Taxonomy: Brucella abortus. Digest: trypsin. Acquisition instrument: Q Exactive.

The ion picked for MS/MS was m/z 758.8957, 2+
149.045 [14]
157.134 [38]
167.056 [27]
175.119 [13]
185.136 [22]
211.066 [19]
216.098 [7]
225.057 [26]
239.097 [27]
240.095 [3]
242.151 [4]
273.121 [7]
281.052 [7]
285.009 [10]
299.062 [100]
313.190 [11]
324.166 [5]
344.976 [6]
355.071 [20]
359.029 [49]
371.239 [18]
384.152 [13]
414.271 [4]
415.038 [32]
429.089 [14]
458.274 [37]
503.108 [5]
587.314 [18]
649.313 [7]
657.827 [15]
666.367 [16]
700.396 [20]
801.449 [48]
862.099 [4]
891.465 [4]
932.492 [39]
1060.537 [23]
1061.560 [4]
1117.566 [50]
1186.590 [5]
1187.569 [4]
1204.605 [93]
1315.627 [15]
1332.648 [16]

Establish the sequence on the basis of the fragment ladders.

The neutral mass is 1515.777 Da for the 2+ precursor at m/z 758.8957.

y series | from C-terminus | start H2O + H+ (19.018):
y1 175.119: +156.101 = R
y3 371.239: +196.120 = a gap, perhaps P + V
y4 458.274: +87.035 = S
y5 587.314: +129.040 = E
y6 700.396: +113.082 = L/I
y7 801.449: +101.053 = T
y8 932.492: +131.043 = M
y9 1060.537: +128.045 = Q
y10 1117.566: +57.029 = G
y11 1204.605: +87.039 = S
y12 1332.648: +128.043 = Q
Spacing between the final y ion and MH+: 184.14 = a gap, perhaps A + L/I

These steps get as far as (184.14 Da)QSGQMTLES(196.120 Da)R, leaving the gaps open. Any L could be I.

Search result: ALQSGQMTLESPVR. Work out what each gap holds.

AL accounts for the 184.14 gap (calc. 184.121).
PV accounts for the 196.120 gap (calc. 196.121).
Its calculated mass is 1515.772 Da, and the precursor gives 1515.777.

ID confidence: 99%
Peaks accounted for: {"y1": 175.12, "y3": 371.24, "y4": 458.27, "y5": 587.31, "y6": 700.40, "y7": 801.45, "y8": 932.49, "y9": 1060.54, "y10": 1117.57, "y11": 1204.61, "y12": 1332.65, "b3": 313.19, "y11-H2O": 1186.59, "y11-NH3": 1187.57, "y12-NH3": 1315.63, "y12-H2O^2+": 657.83, "a2": 157.13, "internal QS": 216.10, "internal LQ": 242.15, "internal QSG": 273.12}